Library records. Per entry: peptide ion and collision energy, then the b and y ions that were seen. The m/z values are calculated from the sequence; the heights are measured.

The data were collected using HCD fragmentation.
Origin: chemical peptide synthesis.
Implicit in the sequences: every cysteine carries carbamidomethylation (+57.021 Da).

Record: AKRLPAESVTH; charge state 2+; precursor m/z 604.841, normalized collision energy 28
156.077 100 y1
257.124 56 y2
356.193 4 y3
356.240 6 b3
427.248 5 b8++
443.225 9 y4
476.782 13 b9++
505.275 6 y9++
527.306 19 b10++
740.357 5 y7
766.457 14 b7
853.489 8 b8
952.557 41 b9
1053.605 57 b10

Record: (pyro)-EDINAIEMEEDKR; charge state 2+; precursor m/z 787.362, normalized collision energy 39
175.119 35 y1
227.066 3 b2
303.214 100 y2
340.150 21 b3
404.187 2 y6++
418.241 8 y3
454.193 33 b4
525.230 64 b5
547.283 10 y4
638.314 1 b6
676.326 11 y5
807.367 24 y6
936.409 48 y7
1049.493 22 y8
1120.530 11 y9
1234.573 4 y10

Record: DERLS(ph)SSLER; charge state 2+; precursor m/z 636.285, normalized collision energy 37
175.119 100 y1
245.077 16 b2
304.162 10 y2
401.178 25 b3
417.246 7 y3
504.278 12 y4
514.262 9 b4
591.310 28 y5

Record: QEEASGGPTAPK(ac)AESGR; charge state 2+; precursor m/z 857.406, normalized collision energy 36
175.119 5 y1
232.140 5 y2
258.108 15 b2
319.172 21 y3
387.151 12 b3
448.215 8 y4
458.188 3 b4
519.252 14 y5
528.278 2 y10++
689.358 4 y6
786.410 100 y7
857.448 21 y8
958.495 7 y9
1055.548 43 y10
1112.569 25 y11
1169.591 40 y12
1256.623 39 y13
1327.660 19 y14
1456.703 10 y15

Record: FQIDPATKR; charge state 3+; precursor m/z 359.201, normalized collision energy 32
175.119 83 y1
238.153 3 y4++
276.134 21 b2
286.679 80 y5++
303.214 10 y2
344.193 7 y6++
404.262 48 y3
475.299 63 y4
572.352 100 y5
687.378 17 y6
800.462 2 y7

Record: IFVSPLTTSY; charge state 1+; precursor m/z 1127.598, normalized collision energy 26
261.160 6 b2
269.113 2 y2
360.228 5 b3
447.260 9 b4
471.209 6 y4
544.313 11 b5
657.397 16 b6
681.345 100 y6
758.445 12 b7
768.377 32 y7
859.492 12 b8
867.446 4 y8
946.524 6 b9
1014.514 1 y9

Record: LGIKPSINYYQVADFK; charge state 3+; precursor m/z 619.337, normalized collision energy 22
147.113 7 y1
171.113 10 b2
284.197 6 b3
290.160 2 y5++
294.181 39 y2
354.190 13 y6++
355.234 3 b7++
409.208 22 y3
412.255 49 b8++
435.721 36 y7++
480.245 47 y4
493.787 63 b9++
517.253 24 y8++
574.275 14 y9++
575.319 24 b10++
579.314 78 y5
596.377 8 b6
639.348 28 b11++
688.882 11 b12++
707.372 100 y6
709.461 31 b7
722.859 5 y12++
724.401 3 b13++
781.914 5 b14++
786.906 7 y13++
823.504 62 b8
843.448 8 y14++
855.448 2 b15++
870.436 61 y7
871.959 19 y15++
986.567 43 b9
1033.499 21 y8
1147.542 5 y9
1149.630 8 b10
1277.689 2 b11
1444.711 1 y12

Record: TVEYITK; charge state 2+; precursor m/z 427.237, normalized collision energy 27
147.113 5 y1
201.123 34 b2
248.160 32 y2
330.166 3 b3
361.245 11 y3
376.713 3 y6++
524.308 16 y4
653.350 100 y5
752.419 11 y6

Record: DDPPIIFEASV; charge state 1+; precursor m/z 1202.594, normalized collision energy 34
118.086 1 y1
205.118 6 y2
231.061 2 b2
276.155 6 y3
328.114 53 b3
425.167 100 b4
538.251 54 b5
552.266 5 y5
651.335 83 b6
665.350 3 y6
798.403 34 b7
875.487 2 y8
927.446 24 b8
972.540 36 y9
998.483 20 b9
1085.515 4 b10

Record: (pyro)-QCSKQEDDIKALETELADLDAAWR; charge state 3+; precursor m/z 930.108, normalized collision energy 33
175.119 21 y1
272.070 11 b2
359.102 4 b3
361.198 10 y2
432.235 11 y3
487.197 13 b4
503.272 75 y4
615.255 25 b5
618.299 27 y5
643.788 36 b11++
695.336 1 y12++
700.330 11 b12++
731.383 54 y6
744.298 18 b6
764.851 7 b13++
815.375 6 b14++
846.410 64 y7
851.444 9 y15++
859.325 23 b7
879.896 8 b15++
907.986 6 y16++
917.448 100 y8
936.438 4 b16++
965.499 1 y17++
971.957 2 b17++
974.352 39 b8
1029.470 8 b18++
1030.532 60 y9
1087.436 36 b9
1143.526 6 b20++
1151.563 4 y20++
1159.574 32 y10
1215.531 10 b10
1260.622 53 y11
1286.568 5 b11
1389.664 32 y12
1399.652 5 b12
1502.749 20 y13
1528.695 3 b13
1573.786 16 y14

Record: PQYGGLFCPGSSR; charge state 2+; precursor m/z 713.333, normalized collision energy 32
175.119 4 y1
226.119 65 b2
262.151 1 y2
389.182 8 b3
406.204 2 y4
446.203 2 b4
503.257 27 y5
616.309 3 b6
663.288 20 y6
763.377 2 b7
810.356 28 y7
923.440 8 y8
980.462 15 y9
1037.483 54 y10
1200.547 100 y11
1328.605 9 y12